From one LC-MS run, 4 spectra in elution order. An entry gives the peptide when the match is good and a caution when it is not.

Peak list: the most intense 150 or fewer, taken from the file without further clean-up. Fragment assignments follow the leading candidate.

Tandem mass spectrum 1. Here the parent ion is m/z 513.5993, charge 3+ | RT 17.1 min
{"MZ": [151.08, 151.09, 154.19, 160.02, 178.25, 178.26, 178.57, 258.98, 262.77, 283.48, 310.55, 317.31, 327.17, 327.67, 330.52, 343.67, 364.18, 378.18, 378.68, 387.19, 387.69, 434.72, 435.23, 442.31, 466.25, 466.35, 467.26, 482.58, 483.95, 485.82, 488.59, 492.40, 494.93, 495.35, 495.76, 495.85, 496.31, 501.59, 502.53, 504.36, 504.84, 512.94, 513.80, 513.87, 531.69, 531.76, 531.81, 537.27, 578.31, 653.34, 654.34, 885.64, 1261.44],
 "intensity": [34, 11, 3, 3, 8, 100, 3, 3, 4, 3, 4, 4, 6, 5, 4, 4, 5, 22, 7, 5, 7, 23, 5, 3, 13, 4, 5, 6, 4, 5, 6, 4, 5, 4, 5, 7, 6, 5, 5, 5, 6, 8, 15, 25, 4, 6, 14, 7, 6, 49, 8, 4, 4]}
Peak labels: 653.34 y6 | 327.17 y6++ | 537.27 y10++ | 466.25 b4 | 343.67 b6++ | 387.19 b7++ | 378.18 b7-H2O++ | 434.72 b8-H2O++ | 578.31 int. PQKSH | 327.67 y6++ iso1 | 378.68 b7-H2O++ iso1 | 435.23 b8-H2O++ iso1 | 467.26 b4 iso1 | 654.34 y6 iso1
Hits:
* RTAHYGSLPQKSHG (90%)
Mods: none
Formula: C66H103N23O20
Theoretical neutral mass: 1537.7750 Da
Source protein: Myelin basic protein (MBP, P02686)
Residues: 199-212
Precursor neutral mass: 1537.776 Da

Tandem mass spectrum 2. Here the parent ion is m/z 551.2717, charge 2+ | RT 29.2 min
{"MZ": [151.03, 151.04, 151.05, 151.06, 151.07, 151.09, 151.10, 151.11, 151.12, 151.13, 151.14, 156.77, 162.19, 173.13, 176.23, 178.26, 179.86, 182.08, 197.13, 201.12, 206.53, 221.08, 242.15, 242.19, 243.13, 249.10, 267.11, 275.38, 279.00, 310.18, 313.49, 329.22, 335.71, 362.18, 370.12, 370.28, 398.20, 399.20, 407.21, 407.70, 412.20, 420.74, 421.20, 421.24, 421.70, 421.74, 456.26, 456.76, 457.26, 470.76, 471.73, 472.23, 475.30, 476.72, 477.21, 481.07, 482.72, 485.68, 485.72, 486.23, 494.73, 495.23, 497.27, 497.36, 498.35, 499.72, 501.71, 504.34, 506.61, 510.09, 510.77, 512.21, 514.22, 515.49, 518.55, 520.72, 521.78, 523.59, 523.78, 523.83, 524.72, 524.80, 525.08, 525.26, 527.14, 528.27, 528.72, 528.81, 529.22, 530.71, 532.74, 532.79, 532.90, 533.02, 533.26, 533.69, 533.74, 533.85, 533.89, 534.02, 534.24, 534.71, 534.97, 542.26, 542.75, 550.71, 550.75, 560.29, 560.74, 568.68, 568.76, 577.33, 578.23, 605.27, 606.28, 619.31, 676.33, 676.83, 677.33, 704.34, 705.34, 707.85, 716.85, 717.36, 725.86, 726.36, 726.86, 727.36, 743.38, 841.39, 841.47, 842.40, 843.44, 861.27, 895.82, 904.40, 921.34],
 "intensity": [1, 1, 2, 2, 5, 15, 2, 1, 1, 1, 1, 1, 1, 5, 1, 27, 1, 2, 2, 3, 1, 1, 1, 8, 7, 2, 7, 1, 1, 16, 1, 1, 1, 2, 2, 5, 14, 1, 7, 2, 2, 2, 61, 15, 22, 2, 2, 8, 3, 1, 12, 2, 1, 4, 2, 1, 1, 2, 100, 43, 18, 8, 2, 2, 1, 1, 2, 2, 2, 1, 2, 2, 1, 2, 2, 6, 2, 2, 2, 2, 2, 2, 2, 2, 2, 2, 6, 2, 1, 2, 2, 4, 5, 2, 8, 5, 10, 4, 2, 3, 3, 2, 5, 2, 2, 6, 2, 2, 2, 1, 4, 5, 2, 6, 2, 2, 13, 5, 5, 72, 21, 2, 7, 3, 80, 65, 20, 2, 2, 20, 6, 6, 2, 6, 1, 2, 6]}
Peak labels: 398.20 y3 | 497.27 y4 | 605.27 b5 | 704.34 b6 | 841.39 b7 | 421.20 b7++ | 485.72 b8++ | 243.13 y2-H2O | 412.20 b7-H2O++ | 476.72 b8-H2O++ | 477.21 b8-NH3++ | 542.75 parent-NH3++ | 249.10 int. HE-H2O | 267.11 int. HE | 399.20 y3 iso1 | 421.70 b7++ iso1 | 486.23 b8++ iso1 | 606.28 b5 iso1 | 705.34 b6 iso1 | 842.40 b7 iso1
Hits:
* RETSMVHEL (75%)
Precursor neutral mass: 1100.529 Da

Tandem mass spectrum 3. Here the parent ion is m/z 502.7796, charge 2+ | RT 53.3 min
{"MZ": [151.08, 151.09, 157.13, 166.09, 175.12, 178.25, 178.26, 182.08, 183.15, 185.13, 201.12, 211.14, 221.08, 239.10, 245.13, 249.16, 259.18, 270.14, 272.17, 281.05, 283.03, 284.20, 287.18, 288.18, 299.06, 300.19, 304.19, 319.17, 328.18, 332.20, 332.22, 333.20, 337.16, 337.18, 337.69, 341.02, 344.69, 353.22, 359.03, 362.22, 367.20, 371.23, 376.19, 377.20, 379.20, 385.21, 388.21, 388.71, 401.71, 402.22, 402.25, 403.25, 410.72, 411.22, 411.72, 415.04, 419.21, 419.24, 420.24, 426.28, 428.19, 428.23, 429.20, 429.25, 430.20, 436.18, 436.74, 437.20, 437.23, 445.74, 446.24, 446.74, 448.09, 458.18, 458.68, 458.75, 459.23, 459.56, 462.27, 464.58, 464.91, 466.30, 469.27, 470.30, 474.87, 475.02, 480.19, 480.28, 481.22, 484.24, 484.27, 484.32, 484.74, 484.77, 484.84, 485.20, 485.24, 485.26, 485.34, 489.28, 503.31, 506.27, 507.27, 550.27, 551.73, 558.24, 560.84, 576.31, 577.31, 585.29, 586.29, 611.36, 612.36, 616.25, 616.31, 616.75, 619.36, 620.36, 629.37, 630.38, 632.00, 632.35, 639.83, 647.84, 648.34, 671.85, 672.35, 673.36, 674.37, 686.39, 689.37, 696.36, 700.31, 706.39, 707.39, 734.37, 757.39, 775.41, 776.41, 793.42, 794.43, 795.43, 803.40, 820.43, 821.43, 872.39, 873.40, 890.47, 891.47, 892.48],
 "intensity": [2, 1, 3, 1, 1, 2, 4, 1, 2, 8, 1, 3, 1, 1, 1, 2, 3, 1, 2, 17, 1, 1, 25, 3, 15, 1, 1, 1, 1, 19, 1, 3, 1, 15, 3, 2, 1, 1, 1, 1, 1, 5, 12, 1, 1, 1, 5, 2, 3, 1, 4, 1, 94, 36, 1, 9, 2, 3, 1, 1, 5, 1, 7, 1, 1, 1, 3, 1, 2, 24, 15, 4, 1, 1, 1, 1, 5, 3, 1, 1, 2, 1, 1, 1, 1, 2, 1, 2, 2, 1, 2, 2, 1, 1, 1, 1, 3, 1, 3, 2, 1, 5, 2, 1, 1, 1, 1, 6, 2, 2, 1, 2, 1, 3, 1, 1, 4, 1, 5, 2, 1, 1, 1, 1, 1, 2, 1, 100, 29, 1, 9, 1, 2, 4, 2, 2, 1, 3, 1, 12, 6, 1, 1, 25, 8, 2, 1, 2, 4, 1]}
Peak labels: 175.12 y1 | 319.17 y3 | 376.19 y4 | 489.28 y5 | 576.31 y6 | 673.36 y7 | 337.18 y7++ | 820.43 y8 | 410.72 y8++ | 891.47 y9 | 185.13 b2 | 332.20 b3 | 429.25 b4 | 629.37 b6 | 686.39 b7 | 328.18 y7-H2O++ | 803.40 y8-NH3 | 401.71 y8-H2O++ | 611.36 b6-H2O | 157.13 a2 | 201.12 int. SI | 245.13 int. FP | 333.20 b3 iso1 | 337.69 y7++ iso1 | 377.20 y4 iso1 | 402.22 y8-H2O++ iso1 | 411.22 y8++ iso1 | 411.72 y8++ iso2 | 577.31 y6 iso1 | 612.36 b6-H2O iso1 | 630.38 b6 iso1 | 674.37 y7 iso1 | 821.43 y8 iso1 | 892.48 y9 iso1
Hits:
* IAFPSIGSGR (99%)
Mods: none
Formula: C45H73N13O13
Theoretical neutral mass: 1003.5451 Da
Source protein: Core histone macro-H2A.1 (MACROH2A1, O75367)
Residues: 306-315
Precursor neutral mass: 1003.545 Da

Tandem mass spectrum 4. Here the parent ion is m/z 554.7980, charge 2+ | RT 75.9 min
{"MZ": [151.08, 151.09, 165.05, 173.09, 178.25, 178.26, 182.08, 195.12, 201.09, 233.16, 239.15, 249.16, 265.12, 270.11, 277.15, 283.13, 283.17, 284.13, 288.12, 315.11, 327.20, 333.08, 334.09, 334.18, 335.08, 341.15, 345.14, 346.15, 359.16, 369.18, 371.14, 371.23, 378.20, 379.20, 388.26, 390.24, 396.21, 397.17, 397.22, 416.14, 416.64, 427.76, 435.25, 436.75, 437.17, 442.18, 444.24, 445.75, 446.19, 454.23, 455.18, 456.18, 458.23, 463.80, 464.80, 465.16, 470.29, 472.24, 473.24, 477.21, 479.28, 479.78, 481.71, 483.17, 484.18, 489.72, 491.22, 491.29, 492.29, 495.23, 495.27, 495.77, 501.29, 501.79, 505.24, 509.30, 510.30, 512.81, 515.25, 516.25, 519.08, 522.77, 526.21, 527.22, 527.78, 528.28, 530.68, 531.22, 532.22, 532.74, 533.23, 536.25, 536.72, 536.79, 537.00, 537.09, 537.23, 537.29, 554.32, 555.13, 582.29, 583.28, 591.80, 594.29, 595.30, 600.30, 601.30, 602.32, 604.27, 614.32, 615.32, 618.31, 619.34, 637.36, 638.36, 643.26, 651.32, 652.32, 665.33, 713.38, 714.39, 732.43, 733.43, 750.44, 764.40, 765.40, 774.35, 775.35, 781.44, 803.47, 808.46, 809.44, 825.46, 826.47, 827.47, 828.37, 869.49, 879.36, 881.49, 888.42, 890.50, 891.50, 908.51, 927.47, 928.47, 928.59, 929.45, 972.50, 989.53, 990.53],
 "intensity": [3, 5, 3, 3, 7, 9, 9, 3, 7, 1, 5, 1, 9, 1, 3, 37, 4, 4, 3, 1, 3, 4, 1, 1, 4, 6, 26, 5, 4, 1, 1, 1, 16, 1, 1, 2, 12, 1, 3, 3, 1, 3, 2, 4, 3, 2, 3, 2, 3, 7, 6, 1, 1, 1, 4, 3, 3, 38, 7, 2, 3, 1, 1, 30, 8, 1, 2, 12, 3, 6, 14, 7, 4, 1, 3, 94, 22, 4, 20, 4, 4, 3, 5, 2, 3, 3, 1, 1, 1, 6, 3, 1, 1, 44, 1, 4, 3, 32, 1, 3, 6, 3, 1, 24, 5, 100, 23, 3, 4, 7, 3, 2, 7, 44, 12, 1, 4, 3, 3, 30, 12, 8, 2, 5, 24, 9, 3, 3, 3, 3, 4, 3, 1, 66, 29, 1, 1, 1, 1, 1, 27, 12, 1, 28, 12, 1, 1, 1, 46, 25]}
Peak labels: 283.13 y2 | 396.21 y3 | 509.30 y4 | 637.36 y5 | 750.44 y6 | 908.51 y8 | 201.09 b2 | 288.12 b3 | 359.16 b4 | 472.24 b5 | 600.30 b6 | 713.38 b7 | 826.47 b8 | 989.53 b9 | 265.12 y2-H2O | 378.20 y3-H2O | 491.29 y4-H2O | 619.34 y5-H2O | 732.43 y6-H2O | 803.47 y7-H2O | 890.50 y8-H2O | 270.11 b3-H2O | 341.15 b4-H2O | 454.23 b5-H2O | 582.29 b6-H2O | 583.28 b6-NH3 | 808.46 b8-H2O | 809.44 b8-NH3 | 972.50 b9-NH3 | 173.09 a2 | 444.24 a5 | 249.16 int. LY-CO | 277.15 int. LY | 390.24 int. LLY | 284.13 y2 iso1 | 379.20 y3-H2O iso1 | 397.22 y3 iso1 | 473.24 b5 iso1 | 492.29 y4-H2O iso1 | 510.30 y4 iso1 | 601.30 b6 iso1 | 638.36 y5 iso1 | 714.39 b7 iso1 | 733.43 y6-H2O iso1 | 827.47 b8 iso1 | 891.50 y8-H2O iso1 | 990.53 b9 iso1
Hits:
* AESALQLLYT (99%)
Mods: none
Formula: C50H81N11O17
Theoretical neutral mass: 1107.5812 Da
Source protein: Talin-1 (TLN1, Q9Y490)
Residues: 1769-1778
Precursor neutral mass: 1107.581 Da
Probably co-isolated: IFSM[Oxidation]VGLYY, charge 2, m/z 554.77; its peaks: 182.08 y1 | 345.14 y2 | 458.23 y3 | 495.23 b4 | 515.25 y4 | 594.29 b5 | 614.32 y5 | 651.32 b6 | 764.40 b7 | 927.47 b8

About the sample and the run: The origin of the sample is Homo sapiens. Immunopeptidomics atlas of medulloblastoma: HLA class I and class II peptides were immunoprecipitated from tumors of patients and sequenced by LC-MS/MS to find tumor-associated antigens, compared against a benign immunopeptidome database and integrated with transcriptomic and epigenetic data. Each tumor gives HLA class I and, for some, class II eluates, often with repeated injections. Sample details: material: brain tumor tissue; clinical group: medulloblastoma; extract: HLA class I immunoprecipitation (W6/32). Sample preparation did not include digestion with a protease. Instrument: Orbitrap Fusion Lumos (fragmentation by CID).